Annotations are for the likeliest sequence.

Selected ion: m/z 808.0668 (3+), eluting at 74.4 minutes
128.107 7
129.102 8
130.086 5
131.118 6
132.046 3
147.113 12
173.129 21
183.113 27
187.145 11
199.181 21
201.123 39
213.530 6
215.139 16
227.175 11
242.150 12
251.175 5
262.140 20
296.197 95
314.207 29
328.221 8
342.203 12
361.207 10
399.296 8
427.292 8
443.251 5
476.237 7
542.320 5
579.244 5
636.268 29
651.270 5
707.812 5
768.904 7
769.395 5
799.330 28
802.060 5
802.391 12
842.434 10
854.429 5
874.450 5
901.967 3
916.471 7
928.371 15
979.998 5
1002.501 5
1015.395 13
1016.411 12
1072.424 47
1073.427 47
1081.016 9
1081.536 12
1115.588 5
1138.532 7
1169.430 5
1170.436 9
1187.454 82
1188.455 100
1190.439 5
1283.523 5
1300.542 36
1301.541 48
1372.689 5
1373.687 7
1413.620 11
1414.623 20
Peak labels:
| m/z | ion |
|---|---|
| 147.113 | y1 |
| 262.140 | y2 |
| 854.429 | y15++ |
| 768.904 | b14++ |
| 842.434 | b15++ |
| 979.998 | b17++ |
| 1138.532 | b20++ |
| 129.102 | y1-H2O |
| 130.086 | y1-NH3 |
| 1081.536 | y19-NH3++ |
| 802.060 | parent-H2O+++ |
| 802.391 | parent-NH3+++ |
Potential peptides:
1. NERVSEGPRPFAPVFFQSDDK - 90%
Modifications: none | Chemical formula: C108H160N30O34 | Monoisotopic mass: 2421.1713 Da | Bonds covered: 6 of 20 | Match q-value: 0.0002 | Neutral mass: 2421.179 Da | Stretches of unproven order: N1-E6, G7-V14, F16-Q17, S18-D19

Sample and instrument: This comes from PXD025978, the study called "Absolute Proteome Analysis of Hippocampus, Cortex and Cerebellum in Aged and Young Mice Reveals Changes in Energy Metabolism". Source species: Mus musculus. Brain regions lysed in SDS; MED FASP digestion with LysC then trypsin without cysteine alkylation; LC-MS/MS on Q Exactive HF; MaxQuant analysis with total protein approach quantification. The sample: strain: C57BL/10J; extract: SDS lysate, MED FASP LysC and trypsin digest. The enzyme used for digestion was trypsin. For these measurements the instrument was Q Exactive HF and fragmentation was done by HCD.